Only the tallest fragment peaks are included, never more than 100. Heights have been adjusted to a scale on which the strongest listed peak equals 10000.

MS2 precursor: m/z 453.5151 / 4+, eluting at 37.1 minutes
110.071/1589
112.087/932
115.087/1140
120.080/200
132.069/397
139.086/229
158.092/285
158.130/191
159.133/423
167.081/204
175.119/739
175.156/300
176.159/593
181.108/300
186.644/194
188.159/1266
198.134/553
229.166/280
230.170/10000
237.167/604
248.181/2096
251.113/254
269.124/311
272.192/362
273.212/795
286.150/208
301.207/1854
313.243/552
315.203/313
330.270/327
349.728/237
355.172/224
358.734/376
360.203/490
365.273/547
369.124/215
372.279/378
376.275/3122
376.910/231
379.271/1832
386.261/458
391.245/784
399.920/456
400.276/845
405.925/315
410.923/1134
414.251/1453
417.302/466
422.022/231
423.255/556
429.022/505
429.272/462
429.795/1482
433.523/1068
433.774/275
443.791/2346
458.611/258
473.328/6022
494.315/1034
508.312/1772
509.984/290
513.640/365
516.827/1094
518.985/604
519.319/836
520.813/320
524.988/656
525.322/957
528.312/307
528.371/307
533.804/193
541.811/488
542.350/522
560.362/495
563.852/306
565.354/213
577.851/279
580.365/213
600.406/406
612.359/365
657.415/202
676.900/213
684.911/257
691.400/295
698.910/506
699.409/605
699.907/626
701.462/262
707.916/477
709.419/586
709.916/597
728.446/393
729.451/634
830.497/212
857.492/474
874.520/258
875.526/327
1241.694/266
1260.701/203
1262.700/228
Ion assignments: immonium R-NH3 112.087, tag ion 230.170, y2++ 237.167, a1 273.212, b1 301.207, y4-H3PO4++ 349.728, a2 372.279, y1 376.275, b3++ 379.271, b6+++ 391.245, b2 400.276, y5-H3PO4++ 414.251, precursor-H3PO4++++ 429.022, precursor-H3PO4++++ M+1 429.272, b4++ 443.791, y2 473.328, b5++ 508.312, y3-H3PO4 542.350, b6-NH3++ 577.851
Sequence: [+229.1629]-AVK[+229.1629]EERS[+79.9663]PK[+229.1629]
How sure: very strong
Other candidates: none
Precursor mass error: -0.5 ppm; Source protein: Protein ELYS (AHCTF1, Q8WYP5); Species: Homo sapiens; Neutral mass: 1810.031 Da

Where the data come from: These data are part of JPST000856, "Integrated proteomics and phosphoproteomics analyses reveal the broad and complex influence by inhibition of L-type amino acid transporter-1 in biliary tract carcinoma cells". Species of origin: Homo sapiens. Experimental condition: strain: KKU-213; material: biliary tract cancer cells; extract: IMAC phosphopeptide enrichment. Protein cleavage by trypsin. Instrument used: Q Exactive.